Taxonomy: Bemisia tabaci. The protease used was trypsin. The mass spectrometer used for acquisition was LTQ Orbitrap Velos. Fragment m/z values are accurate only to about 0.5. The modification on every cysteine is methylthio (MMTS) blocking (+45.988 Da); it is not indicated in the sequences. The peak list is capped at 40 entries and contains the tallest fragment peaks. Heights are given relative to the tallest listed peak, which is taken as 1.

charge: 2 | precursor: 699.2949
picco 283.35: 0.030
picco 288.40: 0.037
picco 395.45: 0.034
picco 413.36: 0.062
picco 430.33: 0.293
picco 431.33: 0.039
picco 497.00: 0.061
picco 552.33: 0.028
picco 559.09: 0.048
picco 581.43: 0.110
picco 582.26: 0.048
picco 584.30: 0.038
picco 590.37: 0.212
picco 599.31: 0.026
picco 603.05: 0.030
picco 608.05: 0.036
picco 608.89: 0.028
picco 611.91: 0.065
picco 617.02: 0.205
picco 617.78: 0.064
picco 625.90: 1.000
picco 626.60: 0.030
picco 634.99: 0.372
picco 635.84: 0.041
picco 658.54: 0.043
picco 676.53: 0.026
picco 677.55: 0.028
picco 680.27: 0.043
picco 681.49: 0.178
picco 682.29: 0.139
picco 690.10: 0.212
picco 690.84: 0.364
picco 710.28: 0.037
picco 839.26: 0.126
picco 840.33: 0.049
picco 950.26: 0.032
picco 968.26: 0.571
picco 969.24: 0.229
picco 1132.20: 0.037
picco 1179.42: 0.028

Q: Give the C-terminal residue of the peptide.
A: Glutamate, E.

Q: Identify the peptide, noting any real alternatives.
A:
- KHEGEEEEPNAE, almost certain

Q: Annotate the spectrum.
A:
430.33	y4+
559.09	y5+
1132.20	y10+
634.99	y11++
710.28	b6+
839.26	b7+
968.26	b8+
1179.42	b10+
590.37	b10++
625.90	b11++
950.26	b8-H2O+
581.43	b5+ or b10-H2O++
690.10	p-H2O++
431.33	y4+ 13C
840.33	b7+ 13C
969.24	b8+ 13C